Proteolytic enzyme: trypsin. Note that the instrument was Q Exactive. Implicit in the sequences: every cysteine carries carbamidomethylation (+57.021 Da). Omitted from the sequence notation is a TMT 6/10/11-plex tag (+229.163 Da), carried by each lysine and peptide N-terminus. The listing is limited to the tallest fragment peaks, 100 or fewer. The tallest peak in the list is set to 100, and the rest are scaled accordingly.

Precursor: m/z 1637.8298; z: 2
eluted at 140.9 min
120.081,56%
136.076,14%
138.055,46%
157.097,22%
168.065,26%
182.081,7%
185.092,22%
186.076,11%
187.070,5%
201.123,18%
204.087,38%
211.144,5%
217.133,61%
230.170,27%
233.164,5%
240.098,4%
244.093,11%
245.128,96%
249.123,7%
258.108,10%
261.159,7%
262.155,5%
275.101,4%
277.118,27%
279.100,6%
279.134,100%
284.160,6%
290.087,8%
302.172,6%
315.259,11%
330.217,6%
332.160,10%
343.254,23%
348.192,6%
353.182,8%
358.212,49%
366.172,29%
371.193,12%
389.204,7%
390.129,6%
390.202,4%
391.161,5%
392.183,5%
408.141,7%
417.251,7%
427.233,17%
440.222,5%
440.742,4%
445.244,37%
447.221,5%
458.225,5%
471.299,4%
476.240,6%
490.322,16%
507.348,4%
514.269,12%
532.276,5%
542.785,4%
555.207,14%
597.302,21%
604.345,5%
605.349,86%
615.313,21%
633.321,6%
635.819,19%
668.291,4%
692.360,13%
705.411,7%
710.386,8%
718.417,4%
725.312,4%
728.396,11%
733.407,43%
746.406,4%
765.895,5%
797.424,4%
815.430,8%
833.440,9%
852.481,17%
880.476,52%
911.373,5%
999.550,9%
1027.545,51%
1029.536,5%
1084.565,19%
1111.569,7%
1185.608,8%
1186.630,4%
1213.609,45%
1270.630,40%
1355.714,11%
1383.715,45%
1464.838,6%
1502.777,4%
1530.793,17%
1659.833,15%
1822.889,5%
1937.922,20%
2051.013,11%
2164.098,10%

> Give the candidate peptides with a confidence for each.
LFDQFFGEGLFEYDLLPFLSSTISPY, probability 99%

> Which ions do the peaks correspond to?
279.134: y2, 245.128: int(PF), 605.349: b3, 217.133: int(PF-28), 120.081: immonium F, 880.476: b5, 1027.545: b6, 358.212: int(LPF), 1383.715: b10, 1213.609: b8, 733.407: b4, 1270.630: b9, 445.244: int(PFLS), 277.118: int(FE), 230.170: tag ion, 343.254: b1, 185.092: int(SP), 157.097: int(SP-28), 1937.922: b14, 1084.565: b7, 201.123: int(LS), 1530.793: b11, 852.481: a5, 490.322: b2, 1659.833: b12, 136.076: immonium Y, 555.207: int(FEYD), 315.259: a1, 244.093: int(DQ), 2051.013: b15, 1355.714: a10, 2164.098: b16, 999.550: a6, 1185.608: a8, 705.411: a4, 408.141: int(EYD), 249.123: int(FE-28), 182.081: y1, 1111.569: y10, 389.204: int(LSST), 261.159: int(LF), 633.321: int(PFLSST), 390.129: int(EYD-18), 284.160: int(STI-18), 279.100: int(YD), 302.172: int(STI), 348.192: int(FLS), 233.164: int(LF-28), 532.276: int(PFLSS), 391.161: int(FDQ), 211.144: int(LP), 392.183: int(YDL), 1822.889: b13, 187.070: int(GE), 447.221: int(EGLF), 471.299: int(LLPF), 390.202: int(LFE)

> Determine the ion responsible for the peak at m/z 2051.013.
The signal at m/z 2051.013 is annotated b15: the first 15 residues (LFDQFFGEGLFEYDL), charge 1+.

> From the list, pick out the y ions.
y1, y2 and y10.

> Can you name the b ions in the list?
b1, b2, b3, b4, b5, b6, b7, b8, b9, b10, b11, b12, b13, b14, b15 and b16.

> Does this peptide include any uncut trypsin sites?
It has none.